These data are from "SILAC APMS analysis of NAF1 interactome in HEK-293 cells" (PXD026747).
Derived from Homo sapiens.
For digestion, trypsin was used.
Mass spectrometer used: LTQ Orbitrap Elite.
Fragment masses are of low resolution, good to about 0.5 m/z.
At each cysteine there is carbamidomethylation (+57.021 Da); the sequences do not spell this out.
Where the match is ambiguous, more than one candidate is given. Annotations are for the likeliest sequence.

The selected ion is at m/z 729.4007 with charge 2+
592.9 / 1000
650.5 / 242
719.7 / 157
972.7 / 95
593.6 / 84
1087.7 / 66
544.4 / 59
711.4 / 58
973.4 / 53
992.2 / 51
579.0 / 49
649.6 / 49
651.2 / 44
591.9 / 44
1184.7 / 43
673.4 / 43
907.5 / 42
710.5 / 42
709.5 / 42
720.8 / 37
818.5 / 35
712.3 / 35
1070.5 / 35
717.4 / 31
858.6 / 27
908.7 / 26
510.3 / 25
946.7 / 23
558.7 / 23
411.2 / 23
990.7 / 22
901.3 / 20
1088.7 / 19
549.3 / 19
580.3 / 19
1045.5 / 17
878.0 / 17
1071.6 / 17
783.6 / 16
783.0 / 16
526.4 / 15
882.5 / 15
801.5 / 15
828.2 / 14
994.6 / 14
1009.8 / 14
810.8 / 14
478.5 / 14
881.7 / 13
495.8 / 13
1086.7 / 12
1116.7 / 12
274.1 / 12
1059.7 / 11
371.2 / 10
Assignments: y6 709.5; y9 +PAI 990.7; y10 2+ +P 544.4; y11 +P 1184.7; y11 2+ 592.9; y12 2+ +D 650.5; y9-H2O 972.7; y10-NH3 1070.5; a9 907.5; y10-NH3 isotope 1071.6
Assignment: SADPPPAIWVATTK[+4.0251] - likely, 80% / other - long shot, 20%